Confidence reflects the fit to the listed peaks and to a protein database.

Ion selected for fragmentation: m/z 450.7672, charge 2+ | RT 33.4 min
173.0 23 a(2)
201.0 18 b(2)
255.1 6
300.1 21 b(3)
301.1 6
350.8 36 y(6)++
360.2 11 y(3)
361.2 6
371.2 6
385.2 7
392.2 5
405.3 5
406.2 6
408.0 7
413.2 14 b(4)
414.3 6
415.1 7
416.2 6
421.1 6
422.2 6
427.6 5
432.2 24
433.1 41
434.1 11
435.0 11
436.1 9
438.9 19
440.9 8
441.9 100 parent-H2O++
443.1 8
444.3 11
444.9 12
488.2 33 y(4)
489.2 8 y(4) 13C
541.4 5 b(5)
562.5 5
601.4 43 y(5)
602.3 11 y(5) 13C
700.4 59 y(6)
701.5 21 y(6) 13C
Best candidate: SIVIQQGR, firm, 98%
Modifications: none | Calculated monoisotopic mass: 899.5189 Da | Error: +1.1 ppm | Bond coverage: 4 of 7 | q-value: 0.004 | Measured neutral mass: 899.520 Da | Termini: one end was not made by the enzyme

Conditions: The analysed material came from Homo sapiens. Peptides were produced with trypsin as the protease. The spectra come from LTQ Orbitrap Velos, and fragmentation was by CID. Low-resolution MS/MS; allow 0.5 m/z on fragment masses.